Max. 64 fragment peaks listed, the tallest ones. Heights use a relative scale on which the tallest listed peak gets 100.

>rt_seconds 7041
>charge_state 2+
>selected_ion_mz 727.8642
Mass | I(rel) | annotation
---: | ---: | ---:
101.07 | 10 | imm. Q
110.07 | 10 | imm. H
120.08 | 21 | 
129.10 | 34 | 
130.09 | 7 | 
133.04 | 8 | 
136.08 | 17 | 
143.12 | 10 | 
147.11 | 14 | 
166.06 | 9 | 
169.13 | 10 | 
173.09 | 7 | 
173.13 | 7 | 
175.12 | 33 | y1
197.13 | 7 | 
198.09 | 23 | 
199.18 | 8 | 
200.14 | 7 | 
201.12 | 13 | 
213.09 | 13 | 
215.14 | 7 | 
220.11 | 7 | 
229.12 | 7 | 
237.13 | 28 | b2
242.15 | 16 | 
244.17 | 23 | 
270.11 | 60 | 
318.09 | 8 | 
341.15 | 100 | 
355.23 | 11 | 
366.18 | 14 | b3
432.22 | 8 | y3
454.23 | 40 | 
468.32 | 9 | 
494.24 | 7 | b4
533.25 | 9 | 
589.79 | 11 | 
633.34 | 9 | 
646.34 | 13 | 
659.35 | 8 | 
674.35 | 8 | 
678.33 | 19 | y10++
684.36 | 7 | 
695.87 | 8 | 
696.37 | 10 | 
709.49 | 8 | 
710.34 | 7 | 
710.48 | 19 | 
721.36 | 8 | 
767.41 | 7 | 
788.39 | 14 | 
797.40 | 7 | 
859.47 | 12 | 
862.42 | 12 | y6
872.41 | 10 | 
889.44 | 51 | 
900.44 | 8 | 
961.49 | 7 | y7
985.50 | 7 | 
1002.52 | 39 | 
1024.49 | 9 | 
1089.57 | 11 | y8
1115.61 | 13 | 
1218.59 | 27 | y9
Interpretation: VHEQVMLWQER
How sure: very high, 99%
Mods: none; Precursor error: +0.2 ppm; Share of listed intensity explained: 19%; Cleavages seen: 7 of 10; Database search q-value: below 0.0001

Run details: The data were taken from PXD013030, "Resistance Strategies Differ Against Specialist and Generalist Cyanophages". Proteins were subjected to digestion with trypsin. Spectra from Q Exactive, fragmentation method HCD.